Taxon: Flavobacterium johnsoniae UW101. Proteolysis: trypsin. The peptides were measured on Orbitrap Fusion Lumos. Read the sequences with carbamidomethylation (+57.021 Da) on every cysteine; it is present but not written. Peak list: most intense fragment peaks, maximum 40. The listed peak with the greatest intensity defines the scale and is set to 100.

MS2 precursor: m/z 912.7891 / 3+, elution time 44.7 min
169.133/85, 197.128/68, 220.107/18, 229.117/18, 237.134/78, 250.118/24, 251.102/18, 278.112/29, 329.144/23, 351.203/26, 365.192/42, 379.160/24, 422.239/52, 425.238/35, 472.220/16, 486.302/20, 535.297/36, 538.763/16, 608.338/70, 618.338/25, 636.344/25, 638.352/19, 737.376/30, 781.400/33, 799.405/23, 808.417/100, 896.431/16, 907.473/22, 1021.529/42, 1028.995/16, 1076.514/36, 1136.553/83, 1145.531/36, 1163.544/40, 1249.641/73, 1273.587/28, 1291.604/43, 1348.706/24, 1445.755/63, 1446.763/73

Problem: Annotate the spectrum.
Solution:
- 351.20: y3 +GFK
- 422.24: y4 +A
- 608.34: y6 +SV
- 737.38: y7 +E
- 808.42: y8 +A
- 1021.53: y10 +NV
- 1136.55: y11 +D
- 1249.64: y12 +I
- 1348.71: y13 +V
- 1445.76: y14 +P
- 237.13: b2 +VH
- 365.19: b3 +Q
- 535.30: b5 +GI
- 636.34: b6 +T
- 799.41: b7 +Y
- 1076.51: b9 +NY
- 538.76: b9²⁺
- 1163.54: b10 +S
- 1291.60: b11 +Q
- 618.34: b6-H2O
- 781.40: b7-H2O
- 896.43: b8-NH3
- 1145.53: b10-H2O
- 1273.59: b11-H2O
- 169.13: internal PV-CO
- 197.13: internal PV
- 229.12: internal ID
- 250.12: internal YN-CO
- 251.10: internal YS
- 278.11: internal YN
- 329.14: internal DNV
- 379.16: internal TYN
- 425.24: internal PVID
- 638.35: internal PVIDNV
- 1446.76: y14+i

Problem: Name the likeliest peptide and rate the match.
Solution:
#1 VHQGITYNYSQPVIDNVAESVAGFK (prob. 99%)

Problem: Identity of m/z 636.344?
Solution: The signal at m/z 636.344 is annotated b6: the first 6 residues (VHQGIT), charge 1+.

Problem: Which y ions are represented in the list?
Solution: y3, y4, y6, y7, y8, y10, y11, y12, y13 and y14.